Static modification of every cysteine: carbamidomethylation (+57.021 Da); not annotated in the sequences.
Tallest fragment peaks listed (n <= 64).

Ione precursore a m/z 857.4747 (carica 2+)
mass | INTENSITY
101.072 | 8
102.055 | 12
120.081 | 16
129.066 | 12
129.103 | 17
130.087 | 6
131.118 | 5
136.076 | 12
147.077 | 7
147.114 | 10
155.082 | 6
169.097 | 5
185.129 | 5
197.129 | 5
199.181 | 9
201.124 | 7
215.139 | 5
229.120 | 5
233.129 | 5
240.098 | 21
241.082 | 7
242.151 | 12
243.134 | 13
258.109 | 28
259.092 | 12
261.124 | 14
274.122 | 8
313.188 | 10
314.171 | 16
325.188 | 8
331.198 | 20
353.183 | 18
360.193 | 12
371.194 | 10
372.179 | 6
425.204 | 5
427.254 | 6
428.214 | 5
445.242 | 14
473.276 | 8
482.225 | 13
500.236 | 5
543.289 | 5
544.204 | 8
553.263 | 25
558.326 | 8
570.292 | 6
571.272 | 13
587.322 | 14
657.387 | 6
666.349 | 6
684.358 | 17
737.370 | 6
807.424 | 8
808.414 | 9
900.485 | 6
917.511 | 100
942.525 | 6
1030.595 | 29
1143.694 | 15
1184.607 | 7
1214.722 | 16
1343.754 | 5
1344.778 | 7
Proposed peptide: EQLQ(+0.98)ALIPYVLNPSK [0.99]
Modifications: deamidation on Q4
Molecular formula: C79H128N18O24
Matched intensity: 75%
Backbone bonds with an ion: 10 of 14
From protein: Atlastin-3 (ATL3, Q6DD88)
Protein positions: 291-305
Organism: Homo sapiens
Order not fixed by the main ion series: E1-Q2, P8-V10, P13-S14
Annotated peaks: [(101.07, "immonium Q"), (102.06, "a1"), (129.10, "y1-H2O"), (130.09, "y1-NH3"), (136.08, "immonium Y"), (147.11, "y1"), (185.13, "int AL"), (215.14, "int LQ(+0.98)-CO"), (233.13, "int PY-CO"), (240.10, "b2-H2O"), (241.08, "b2-NH3"), (242.15, "int QL"), (243.13, "int LQ(+0.98)"), (258.11, "b2"), (261.12, "int PY"), (313.19, "y3-H2O"), (314.17, "y3-NH3"), (325.19, "int LNP"), (331.20, "y3"), (353.18, "b3-H2O"), (360.19, "int PYV"), (371.19, "b3"), (427.25, "int LQ(+0.98)AL"), (428.21, "y4-NH3"), (445.24, "y4"), (473.28, "int IPYV"), (482.23, "b4-H2O"), (500.24, "b4"), (553.26, "b5-H2O"), (558.33, "y5"), (571.27, "b5"), (587.32, "int PYVLN"), (666.35, "b6-H2O"), (684.36, "b6"), (900.49, "y8-NH3"), (917.51, "y8"), (1030.60, "y9"), (1214.72, "y11"), (1343.75, "y12")]

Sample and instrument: The sample analysed here came from Homo sapiens. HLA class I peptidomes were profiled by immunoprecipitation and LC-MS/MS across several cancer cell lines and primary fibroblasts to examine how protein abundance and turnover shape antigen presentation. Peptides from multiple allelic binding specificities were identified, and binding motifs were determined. The sample: material: cells; extract: HLA class I bound peptides (immunoprecipitation); fraction: SCX fraction 1. The peptide ions were fragmented by HCD.